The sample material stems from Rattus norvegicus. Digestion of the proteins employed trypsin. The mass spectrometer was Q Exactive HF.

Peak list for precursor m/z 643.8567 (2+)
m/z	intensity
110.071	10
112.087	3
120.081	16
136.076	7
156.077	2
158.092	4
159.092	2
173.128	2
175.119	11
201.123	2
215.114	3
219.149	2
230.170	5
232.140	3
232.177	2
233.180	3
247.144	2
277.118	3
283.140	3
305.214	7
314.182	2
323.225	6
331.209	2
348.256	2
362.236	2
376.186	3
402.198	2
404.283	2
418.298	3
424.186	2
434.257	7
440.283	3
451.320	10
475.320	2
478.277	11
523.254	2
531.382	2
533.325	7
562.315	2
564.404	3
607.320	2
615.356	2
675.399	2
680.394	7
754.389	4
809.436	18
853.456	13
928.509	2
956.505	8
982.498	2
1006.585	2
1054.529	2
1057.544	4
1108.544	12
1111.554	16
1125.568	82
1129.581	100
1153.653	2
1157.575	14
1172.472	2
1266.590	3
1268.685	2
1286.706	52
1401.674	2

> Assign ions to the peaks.
175.119 [y1 +R] | 232.140 [y2 +G] | 331.209 [y3 +V] | 478.277 [y4 +F] | 607.320 [y5 +E] | 754.389 [y6 +F] | 853.456 [y7 +V] | 434.257 [b1 +[TMTpro]-E] | 533.325 [b2 +V] | 680.394 [b3 +F] | 809.436 [b4 +E] | 956.505 [b5 +F] | 158.092 [y1-17] | 215.114 [y2-17] | 314.182 [y3-17] | 928.509 [a5] | 1286.706 [precursor] | 376.186 [int VFE] | 424.186 [int FEF] | 523.254 [int VFEF] | 112.087 [Imm-R-17] | 120.081 [Imm-F] | 305.214 [tag ion]

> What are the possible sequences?
[TMTpro]-EVFEFVGR (prob. 99%)